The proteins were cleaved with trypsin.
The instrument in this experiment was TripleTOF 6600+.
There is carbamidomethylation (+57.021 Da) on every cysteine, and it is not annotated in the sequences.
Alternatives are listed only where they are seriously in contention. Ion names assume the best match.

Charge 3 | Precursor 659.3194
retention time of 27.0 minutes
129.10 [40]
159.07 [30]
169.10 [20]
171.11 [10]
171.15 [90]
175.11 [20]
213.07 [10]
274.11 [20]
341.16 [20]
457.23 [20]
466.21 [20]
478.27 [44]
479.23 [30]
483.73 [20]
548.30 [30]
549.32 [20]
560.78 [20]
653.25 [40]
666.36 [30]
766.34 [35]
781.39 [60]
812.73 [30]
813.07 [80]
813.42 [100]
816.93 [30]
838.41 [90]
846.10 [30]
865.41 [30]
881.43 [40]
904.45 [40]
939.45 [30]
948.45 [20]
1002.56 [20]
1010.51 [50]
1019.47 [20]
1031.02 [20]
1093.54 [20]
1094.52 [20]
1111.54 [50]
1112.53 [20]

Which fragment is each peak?
838.41: y(8)+
781.39: y(7)+
1111.54: y(11)+
478.27: y(4)+
653.25: b(6)+
766.34: b(7)+
159.07: b(2)+
479.23: internal AFM[Oxidation]I
666.36: y(6)+
865.41: b(8)+
939.45: y(9)+
948.45: b(9)-H2O+
1019.47: b(10)-H2O+
1093.54: y(11)-H2O+
1094.52: y(11)-NH3+

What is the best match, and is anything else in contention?
TGEAFM[Oxidation]IVTATGDSTFVGR
Assignment confidence: 0.99
Competing matches: n/a